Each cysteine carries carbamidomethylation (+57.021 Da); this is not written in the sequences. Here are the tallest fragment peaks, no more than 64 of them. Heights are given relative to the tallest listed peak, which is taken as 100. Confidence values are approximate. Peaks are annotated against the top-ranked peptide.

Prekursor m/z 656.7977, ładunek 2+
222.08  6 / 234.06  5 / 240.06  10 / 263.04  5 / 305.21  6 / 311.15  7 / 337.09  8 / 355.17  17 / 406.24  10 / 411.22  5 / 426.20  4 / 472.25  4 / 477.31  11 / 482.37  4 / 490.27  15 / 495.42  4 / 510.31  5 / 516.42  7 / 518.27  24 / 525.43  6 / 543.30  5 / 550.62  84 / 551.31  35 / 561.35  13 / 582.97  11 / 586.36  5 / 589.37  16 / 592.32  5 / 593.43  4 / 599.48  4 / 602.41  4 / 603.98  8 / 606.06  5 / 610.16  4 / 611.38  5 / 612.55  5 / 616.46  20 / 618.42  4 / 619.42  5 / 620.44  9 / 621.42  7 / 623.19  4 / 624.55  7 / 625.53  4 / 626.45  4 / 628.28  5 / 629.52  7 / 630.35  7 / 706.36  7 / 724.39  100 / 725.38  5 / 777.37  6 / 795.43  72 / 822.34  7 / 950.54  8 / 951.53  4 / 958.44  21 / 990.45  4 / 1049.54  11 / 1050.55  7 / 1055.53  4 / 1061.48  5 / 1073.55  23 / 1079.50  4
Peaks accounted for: y2 +SK 234.06, y3 +A 305.21, y4 +T 406.24, y5 +A 477.31, y7 +SC 724.39, y8 +A 795.43, y9 +Y 958.44, y10 +D 1073.55, b2 +[Gln->pyro-Glu]-QK 240.06, b3 +D 355.17, b4 +Y 518.27, b5 +A 589.37, b10 1079.50, y6-H2O 619.42, y7-H2O 706.36, y8-H2O 777.37, y10-H2O 1055.53, b2-H2O 222.08, b9-H2O 990.45, b10-H2O 1061.48, a4 490.27, a5 561.35, y7 13C 725.38
Assignment: [Gln->pyro-Glu]-QKDYASCATASK
Confidence: 0.99
Formula: C54H85N15O21S; Theoretical neutral mass: 1311.5765 Da; Error: +3.3 ppm; Cleavages seen: 8 of 11; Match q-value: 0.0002; Measured neutral mass: 1311.581 Da; Order taken from the database: Q1-K2, S6-C7, S11-K12

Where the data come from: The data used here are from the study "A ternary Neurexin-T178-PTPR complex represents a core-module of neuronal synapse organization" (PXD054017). The study covers Mus musculus and Rattus norvegicus. Conditions of this sample: material: brain membrane fraction; treatment: affinity purification with anti-NRX1-3; method: Orbitrap Elite, CID top10. Enzyme used for proteolysis: trypsin. These are CID spectra. Fragments were measured at unit resolution, so match them within 0.5 m/z.